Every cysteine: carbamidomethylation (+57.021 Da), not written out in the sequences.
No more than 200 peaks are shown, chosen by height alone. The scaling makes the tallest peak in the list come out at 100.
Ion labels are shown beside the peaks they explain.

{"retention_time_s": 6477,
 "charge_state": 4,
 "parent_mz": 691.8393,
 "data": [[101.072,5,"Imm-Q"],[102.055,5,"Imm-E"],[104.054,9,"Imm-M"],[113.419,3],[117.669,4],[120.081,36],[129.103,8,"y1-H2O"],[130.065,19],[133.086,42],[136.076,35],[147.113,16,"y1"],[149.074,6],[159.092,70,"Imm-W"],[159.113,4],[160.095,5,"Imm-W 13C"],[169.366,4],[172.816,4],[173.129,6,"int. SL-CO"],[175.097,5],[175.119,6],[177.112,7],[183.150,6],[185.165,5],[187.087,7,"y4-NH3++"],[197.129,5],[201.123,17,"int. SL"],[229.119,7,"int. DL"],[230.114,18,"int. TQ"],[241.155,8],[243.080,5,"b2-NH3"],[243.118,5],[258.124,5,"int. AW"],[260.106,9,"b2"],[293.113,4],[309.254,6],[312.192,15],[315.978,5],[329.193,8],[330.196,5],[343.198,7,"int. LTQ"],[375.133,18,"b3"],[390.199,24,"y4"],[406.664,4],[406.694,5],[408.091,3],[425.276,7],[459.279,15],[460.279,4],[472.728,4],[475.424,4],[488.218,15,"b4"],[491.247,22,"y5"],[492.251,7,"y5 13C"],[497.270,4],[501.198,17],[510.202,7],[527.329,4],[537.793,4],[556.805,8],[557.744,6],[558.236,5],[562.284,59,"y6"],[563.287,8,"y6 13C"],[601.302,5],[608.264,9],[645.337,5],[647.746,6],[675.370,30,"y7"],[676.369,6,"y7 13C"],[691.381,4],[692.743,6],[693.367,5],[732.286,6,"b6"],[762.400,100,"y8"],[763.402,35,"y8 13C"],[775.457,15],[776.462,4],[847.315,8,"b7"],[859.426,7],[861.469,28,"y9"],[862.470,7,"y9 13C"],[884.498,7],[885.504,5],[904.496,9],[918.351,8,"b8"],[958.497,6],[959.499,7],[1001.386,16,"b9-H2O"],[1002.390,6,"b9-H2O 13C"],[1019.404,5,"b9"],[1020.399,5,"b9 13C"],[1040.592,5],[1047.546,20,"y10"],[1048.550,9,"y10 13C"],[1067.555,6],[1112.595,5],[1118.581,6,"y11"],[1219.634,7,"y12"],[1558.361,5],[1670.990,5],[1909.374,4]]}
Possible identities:
  MQDLDEDATLTQLATAWVSLATGGEK [0.99]
PTMs: none; Chemical formula: C118H190N30O44S; Error: +0.3 ppm

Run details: The sample was taken from Homo sapiens. Conditions of this sample: material: kidney tissue; method: LC-MS/MS, Q Exactive HF. Digested with trypsin. Fragmentation method: HCD.